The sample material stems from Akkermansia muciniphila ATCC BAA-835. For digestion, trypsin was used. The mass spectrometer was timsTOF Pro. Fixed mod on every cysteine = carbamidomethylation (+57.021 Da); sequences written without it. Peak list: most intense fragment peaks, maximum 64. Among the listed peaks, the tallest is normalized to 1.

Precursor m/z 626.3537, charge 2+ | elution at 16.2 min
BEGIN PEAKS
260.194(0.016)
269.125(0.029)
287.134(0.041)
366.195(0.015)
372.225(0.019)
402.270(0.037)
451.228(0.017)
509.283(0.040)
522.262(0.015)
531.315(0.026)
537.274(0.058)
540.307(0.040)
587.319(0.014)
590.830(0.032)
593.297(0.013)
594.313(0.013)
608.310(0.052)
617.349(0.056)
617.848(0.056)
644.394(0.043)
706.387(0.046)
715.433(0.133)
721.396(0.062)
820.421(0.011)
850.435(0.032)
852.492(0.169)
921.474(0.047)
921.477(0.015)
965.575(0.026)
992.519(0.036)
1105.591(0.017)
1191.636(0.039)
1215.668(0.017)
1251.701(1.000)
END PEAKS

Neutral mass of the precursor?
In daltons, 1250.693, from (m/z − 1.00728) × 2.

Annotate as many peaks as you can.
260.194 (y(2) +LK), 402.270 (y(4) +AA), 531.315 (y(5) +E), 644.394 (y(6) +L), 715.433 (y(7) +A), 852.492 (y(8) +H), 965.575 (y(9) +L), 540.307 (y(10)²⁺ +N), 590.830 (y(11)²⁺ +T), 287.134 (b(3) +ATN), 537.274 (b(5) +LH), 608.310 (b(6) +A), 721.396 (b(7) +L), 850.435 (b(8) +E), 921.477 (b(9) +A), 992.519 (b(10) +A), 1105.591 (b(11) +L), 269.125 (b(3)-H2O), 509.283 (a(5)), 617.349 (precursor-H2O²⁺), 617.848 (precursor-NH3²⁺), 1251.701 (precursor), 451.228 (int HALE)

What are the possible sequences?
ATNLHALEAALK
Confidence: secure

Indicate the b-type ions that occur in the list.
b3, b5, b6, b7, b8, b9, b10 and b11.

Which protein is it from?
UDP-N-acetylmuramoylalanine--D-glutamate ligase (murD, B2UPV8), residues 316 to 327.